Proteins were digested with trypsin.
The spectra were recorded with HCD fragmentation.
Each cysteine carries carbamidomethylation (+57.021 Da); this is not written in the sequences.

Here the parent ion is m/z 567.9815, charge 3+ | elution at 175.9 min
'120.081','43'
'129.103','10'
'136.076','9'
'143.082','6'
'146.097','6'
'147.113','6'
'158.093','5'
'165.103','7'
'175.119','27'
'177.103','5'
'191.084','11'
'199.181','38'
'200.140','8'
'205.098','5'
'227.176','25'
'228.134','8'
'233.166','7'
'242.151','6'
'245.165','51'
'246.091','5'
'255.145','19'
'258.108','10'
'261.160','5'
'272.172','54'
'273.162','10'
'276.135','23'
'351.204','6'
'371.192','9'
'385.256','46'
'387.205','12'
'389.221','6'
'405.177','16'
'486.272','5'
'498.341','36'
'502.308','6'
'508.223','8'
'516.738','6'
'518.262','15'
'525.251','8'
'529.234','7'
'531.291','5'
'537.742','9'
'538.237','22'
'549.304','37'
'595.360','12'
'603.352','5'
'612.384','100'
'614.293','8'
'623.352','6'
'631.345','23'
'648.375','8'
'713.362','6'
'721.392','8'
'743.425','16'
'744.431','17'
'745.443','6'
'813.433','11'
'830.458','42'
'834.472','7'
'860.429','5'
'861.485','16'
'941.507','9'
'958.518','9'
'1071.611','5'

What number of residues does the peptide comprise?
Residues: 14.

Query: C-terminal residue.
Arginine (R)

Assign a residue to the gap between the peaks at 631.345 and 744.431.
Subtraction gives 113.086, which matches the residue mass of leucine or isoleucine (L/I) (113.084).

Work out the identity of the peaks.
175.119 [y1 +R]; 272.172 [y2 +P]; 385.256 [y3 +I]; 498.341 [y4 +I]; 612.384 [y5 +N]; 743.425 [y6 +M]; 830.458 [y7 +S]; 958.518 [y8 +Q]; 227.176 [b2 +LL]; 502.308 [b4 +FQ]; 631.345 [b5 +E]; 744.431 [b6 +L]; 158.093 [y1-NH3]; 255.145 [y2-NH3]; 595.360 [y5-NH3]; 813.433 [y7-NH3]; 941.507 [b8-H2O]; 199.181 [a2]; 603.352 [a5]; 200.140 [internal NI-CO]; 228.134 [internal NI]; 233.166 [internal LF-CO]; 242.151 [internal LQ]; 246.091 [internal MN]; 258.108 [internal QE]; 261.160 [internal LF]; 276.135 [internal FQ]; 371.192 [internal QEL]; 389.221 [internal LFQ]; 405.177 [internal FQE]; 518.262 [internal LFQE]; 120.081 [immonium F]

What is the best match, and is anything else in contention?
1. LLFQELQSMNIIPR | firm